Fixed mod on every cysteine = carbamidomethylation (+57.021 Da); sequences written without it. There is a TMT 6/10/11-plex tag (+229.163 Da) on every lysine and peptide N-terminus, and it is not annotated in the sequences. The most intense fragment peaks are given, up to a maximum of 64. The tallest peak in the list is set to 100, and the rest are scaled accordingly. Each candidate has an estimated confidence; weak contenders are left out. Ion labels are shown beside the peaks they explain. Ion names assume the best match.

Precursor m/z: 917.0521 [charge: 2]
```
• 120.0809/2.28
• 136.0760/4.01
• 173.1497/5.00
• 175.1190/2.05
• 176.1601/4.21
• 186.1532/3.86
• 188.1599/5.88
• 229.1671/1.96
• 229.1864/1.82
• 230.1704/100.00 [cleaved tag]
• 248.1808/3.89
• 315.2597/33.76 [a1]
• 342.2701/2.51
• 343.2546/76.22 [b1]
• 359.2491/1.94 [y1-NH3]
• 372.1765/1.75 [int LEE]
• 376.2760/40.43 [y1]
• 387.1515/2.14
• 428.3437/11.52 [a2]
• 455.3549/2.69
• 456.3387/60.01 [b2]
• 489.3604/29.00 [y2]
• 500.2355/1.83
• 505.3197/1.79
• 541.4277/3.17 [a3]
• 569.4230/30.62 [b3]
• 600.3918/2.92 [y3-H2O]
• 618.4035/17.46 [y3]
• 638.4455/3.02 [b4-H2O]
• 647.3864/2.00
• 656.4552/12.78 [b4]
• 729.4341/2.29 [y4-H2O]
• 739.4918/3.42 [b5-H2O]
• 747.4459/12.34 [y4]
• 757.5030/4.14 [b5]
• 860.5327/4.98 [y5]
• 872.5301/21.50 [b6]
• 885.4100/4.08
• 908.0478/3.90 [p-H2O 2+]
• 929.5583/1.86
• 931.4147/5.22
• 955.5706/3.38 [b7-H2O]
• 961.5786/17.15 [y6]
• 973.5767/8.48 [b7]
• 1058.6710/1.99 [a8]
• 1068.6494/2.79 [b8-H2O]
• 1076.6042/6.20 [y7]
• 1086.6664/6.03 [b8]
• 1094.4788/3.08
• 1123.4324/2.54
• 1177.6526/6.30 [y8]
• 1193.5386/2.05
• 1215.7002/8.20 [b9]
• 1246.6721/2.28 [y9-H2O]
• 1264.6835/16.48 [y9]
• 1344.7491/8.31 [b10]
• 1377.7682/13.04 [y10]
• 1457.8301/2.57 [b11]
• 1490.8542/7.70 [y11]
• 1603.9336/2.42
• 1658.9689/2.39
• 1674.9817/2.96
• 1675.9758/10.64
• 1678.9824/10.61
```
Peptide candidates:
  LILSTDTLEELK, probability 99%
PTMs: only the fixed ones
Precursor error: -0.9 ppm
Bonds covered: 11 of 11
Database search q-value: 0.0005
Protein match: Ubiquinol-cytochrome c reductase complex assembly factor 2 (UQCC2, Q9BRT2)
Precursor neutral mass: 1832.090 Da
Residues the ladder does not order: none

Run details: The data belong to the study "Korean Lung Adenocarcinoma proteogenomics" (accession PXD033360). The sample derives from Homo sapiens. Sample details: material: lung tissue; clinical group: never-smoker lung adenocarcinoma without EGFR or ALK alteration; extract: tryptic peptides, high-pH reversed-phase fraction, global proteome; fraction: 7. The sample was digested using trypsin. Fragment spectra were generated by HCD and measured on Q Exactive.